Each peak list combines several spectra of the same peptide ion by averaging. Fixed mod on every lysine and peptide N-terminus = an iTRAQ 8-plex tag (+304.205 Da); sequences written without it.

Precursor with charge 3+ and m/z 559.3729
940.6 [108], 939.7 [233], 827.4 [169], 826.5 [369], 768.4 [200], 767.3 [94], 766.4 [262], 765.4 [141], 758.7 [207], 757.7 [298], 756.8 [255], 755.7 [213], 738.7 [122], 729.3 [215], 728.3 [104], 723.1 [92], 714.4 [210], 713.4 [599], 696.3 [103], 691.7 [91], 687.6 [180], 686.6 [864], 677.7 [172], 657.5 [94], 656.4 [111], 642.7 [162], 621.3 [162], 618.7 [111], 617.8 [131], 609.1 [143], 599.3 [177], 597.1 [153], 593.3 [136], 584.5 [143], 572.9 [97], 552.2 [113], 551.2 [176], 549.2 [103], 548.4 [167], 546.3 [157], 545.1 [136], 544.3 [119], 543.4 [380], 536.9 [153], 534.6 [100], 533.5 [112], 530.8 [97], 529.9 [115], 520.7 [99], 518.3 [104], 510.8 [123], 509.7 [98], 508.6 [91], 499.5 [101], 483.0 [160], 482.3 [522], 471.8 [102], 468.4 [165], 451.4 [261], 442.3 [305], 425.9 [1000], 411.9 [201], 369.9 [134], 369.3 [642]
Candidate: KILGTIPLGR (prob. 99%)
PTMs: only the fixed ones; Chemical formula: C63[13C]14H138N20[15N]2O18; Calculated monoisotopic mass: 1675.0970 Da; Bond coverage: 6 of 9; Protein match: 3-oxoacyl-[acyl-carrier-protein] reductase, chloroplastic (At1g24360, P33207); Residues the ladder does not order: T5-I6, P7-L8, G9-R10
Assignments: 442.3 y(4)+, 656.4 y(6)+, 713.4 y(7)+, 826.5 y(8)+, 939.7 y(9)+, 369.3 b(1)++, 425.9 b(2)++, 482.3 b(3)++, 723.1 b(8)++, 714.4 y(7)+ isotope, 827.4 y(8)+ isotope, 940.6 y(9)+ isotope

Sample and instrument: The sample originates from Arabidopsis thaliana. Fragmented using CID. Fragments were measured at unit resolution, so match them within 0.5 m/z.